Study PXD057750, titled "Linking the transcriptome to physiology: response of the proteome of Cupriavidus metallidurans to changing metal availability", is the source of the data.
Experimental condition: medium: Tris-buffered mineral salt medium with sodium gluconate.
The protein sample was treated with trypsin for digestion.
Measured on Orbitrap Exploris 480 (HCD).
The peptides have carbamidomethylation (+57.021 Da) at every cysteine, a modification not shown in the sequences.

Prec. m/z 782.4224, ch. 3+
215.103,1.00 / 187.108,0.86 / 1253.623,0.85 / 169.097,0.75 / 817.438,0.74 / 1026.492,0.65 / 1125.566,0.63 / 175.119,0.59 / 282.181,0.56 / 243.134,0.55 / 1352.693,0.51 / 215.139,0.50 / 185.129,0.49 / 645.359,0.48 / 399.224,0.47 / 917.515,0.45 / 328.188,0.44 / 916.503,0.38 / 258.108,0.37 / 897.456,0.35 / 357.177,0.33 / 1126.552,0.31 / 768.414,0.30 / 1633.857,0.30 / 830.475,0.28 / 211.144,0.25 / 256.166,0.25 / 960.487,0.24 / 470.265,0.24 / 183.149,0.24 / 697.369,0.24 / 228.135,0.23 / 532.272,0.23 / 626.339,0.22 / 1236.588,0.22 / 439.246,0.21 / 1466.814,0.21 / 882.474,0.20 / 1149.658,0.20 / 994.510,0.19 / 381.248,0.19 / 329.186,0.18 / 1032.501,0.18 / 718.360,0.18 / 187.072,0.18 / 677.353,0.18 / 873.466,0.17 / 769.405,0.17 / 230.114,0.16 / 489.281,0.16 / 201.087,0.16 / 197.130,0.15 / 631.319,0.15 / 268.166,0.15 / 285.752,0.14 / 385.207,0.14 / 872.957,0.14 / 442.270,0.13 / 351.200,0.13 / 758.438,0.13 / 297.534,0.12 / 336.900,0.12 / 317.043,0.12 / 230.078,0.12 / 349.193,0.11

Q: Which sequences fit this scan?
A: DVLAALEPALVQVEEAAHSLNR
Probability: 99%

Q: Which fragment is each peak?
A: 169.097 internal PA | 175.119 y1 | 185.129 internal LA | 187.108 a2 | 201.087 internal EA | 215.103 b2 | 215.139 internal LE-CO | 228.135 internal VQ | 243.134 internal LE | 256.166 internal LAA | 282.181 internal PAL | 328.188 b3 | 349.193 y6^2+ | 357.177 internal QVE | 381.248 internal PALV | 385.207 internal AALE | 399.224 b4 | 442.270 a5 | 470.265 b5 | 489.281 y4 | 626.339 y5 | 697.369 y6 | 768.414 y7 | 817.438 y15^2+ | 872.957 y16-H2O^2+ | 873.466 y16-H2O^2+ 13C | 897.456 y8 | 1026.492 y9 | 1125.566 y10 | 1236.588 y11-NH3 | 1253.623 y11 | 1352.693 y12 | 1633.857 y15

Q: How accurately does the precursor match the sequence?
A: The expected m/z is 782.4202, making the error +2.9 ppm.

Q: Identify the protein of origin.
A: DNA repair protein RecN (recN, Q1LPP2), residues 268 to 289.